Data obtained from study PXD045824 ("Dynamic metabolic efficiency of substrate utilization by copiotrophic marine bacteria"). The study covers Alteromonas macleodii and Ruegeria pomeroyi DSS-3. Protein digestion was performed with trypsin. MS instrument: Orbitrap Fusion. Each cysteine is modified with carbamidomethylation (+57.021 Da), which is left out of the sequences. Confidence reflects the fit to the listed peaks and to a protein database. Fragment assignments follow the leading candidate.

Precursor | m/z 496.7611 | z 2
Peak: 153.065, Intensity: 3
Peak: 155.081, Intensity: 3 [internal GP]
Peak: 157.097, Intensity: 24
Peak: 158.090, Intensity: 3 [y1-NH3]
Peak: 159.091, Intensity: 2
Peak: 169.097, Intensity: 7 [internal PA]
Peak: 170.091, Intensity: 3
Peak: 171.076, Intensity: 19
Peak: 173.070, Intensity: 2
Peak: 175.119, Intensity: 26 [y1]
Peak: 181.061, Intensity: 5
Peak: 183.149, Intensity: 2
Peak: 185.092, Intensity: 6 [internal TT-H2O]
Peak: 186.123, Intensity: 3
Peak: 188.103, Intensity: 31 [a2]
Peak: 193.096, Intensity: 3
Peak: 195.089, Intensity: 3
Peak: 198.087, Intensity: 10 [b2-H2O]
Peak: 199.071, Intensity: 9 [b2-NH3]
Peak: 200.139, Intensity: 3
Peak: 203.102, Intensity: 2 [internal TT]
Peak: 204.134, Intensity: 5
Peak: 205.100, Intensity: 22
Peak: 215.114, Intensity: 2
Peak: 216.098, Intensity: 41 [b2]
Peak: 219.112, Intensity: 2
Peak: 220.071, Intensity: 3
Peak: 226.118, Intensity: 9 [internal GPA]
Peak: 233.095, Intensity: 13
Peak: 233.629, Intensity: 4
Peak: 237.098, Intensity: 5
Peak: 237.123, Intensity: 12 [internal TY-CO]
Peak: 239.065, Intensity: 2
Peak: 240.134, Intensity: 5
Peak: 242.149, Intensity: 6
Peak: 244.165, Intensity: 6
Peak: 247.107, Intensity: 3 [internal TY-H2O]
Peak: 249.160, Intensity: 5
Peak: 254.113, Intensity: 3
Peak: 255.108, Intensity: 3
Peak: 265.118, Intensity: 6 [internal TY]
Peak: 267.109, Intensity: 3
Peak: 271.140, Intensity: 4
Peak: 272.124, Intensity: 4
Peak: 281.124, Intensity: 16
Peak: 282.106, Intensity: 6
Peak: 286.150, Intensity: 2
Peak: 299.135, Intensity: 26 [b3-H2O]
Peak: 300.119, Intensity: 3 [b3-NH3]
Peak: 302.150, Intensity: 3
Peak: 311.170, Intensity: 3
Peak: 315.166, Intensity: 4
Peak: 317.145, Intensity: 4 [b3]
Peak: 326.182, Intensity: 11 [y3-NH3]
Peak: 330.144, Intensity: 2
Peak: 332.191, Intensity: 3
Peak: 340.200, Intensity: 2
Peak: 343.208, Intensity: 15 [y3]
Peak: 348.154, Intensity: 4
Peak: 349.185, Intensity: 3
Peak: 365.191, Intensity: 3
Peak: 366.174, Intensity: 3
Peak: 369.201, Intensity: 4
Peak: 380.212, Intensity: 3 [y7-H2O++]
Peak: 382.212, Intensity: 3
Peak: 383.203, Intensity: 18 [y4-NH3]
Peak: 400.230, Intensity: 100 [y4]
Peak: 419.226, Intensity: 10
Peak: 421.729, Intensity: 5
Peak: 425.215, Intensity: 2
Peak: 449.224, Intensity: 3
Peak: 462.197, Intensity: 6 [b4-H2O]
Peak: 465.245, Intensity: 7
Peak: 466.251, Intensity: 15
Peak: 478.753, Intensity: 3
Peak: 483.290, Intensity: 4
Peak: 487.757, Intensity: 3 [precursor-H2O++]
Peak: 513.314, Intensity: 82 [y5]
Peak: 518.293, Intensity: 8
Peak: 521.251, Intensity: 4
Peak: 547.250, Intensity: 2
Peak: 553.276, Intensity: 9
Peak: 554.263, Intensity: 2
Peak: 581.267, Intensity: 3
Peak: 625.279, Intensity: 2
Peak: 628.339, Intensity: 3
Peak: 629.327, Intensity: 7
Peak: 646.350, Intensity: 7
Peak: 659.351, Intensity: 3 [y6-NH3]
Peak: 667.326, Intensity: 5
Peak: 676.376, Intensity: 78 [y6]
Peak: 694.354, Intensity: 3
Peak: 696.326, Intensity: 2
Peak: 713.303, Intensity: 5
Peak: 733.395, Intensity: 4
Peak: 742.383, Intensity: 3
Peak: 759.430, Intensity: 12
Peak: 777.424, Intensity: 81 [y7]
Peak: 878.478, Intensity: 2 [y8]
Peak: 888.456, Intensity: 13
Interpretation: NTTYLGPAR (confidence 99%)
Modified residues: none
Molecular formula: C43H69N13O14
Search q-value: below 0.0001
Protein match: Endonuclease GajA/Old nuclease/RecF-like AAA domain-containing protein (SPO1693, Q5LSS3)
Taxon: Ruegeria pomeroyi
Observed mass: 991.508 Da
Order taken from the database: P7-A8